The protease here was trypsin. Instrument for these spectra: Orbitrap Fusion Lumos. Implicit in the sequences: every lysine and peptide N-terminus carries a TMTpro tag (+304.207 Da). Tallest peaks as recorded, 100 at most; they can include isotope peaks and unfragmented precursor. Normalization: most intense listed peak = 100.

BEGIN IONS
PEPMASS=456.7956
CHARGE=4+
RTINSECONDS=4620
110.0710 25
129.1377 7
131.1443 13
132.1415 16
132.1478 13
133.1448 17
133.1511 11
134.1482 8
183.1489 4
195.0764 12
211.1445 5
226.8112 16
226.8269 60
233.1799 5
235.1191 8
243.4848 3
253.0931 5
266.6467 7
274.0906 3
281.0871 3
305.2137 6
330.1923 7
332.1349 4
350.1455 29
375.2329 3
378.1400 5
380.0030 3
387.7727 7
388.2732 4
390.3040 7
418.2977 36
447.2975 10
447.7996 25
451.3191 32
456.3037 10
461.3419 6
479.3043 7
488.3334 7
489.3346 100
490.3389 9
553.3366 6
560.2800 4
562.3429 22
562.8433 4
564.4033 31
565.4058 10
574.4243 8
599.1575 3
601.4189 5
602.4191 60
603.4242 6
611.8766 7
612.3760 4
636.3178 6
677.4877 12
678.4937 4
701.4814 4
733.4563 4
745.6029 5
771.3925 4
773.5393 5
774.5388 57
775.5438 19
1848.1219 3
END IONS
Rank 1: LAIVPDHPLLK
Conf.: 99%
Error: +0.2 ppm
Intensity explained: 74%
Bonds covered: 8 of 10
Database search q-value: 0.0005
Stretches of unproven order: P5-H7
Assignments:
  110.0710 imm(H)
  129.1377 reporter
  131.1443 reporter
  132.1415 reporter
  132.1478 reporter
  133.1448 reporter
  133.1511 reporter
  134.1482 reporter
  183.1489 internal-PL-CO
  211.1445 internal-PL
  235.1191 internal-HP
  253.0931 internal-DH
  305.2137 whole tag
  350.1455 internal-PDH
  375.2329 y7+++
  387.7727 y4++
  388.2732 y4++ isotope
  390.3040 a1
  418.2977 b1
  451.3191 y1
  461.3419 a2
  489.3346 b2
  490.3389 b2 isotope
  553.3366 y7-H2O++
  560.2800 internal-PDHPL
  562.3429 y7++
  562.8433 y7++ isotope
  564.4033 y2
  565.4058 y2 isotope
  574.4243 a3
  602.4191 b3
  603.4242 b3 isotope
  611.8766 y8++
  612.3760 y8++ isotope
  677.4877 y3
  678.4937 y3 isotope
  701.4814 b4
  774.5388 y4
  775.5438 y4 isotope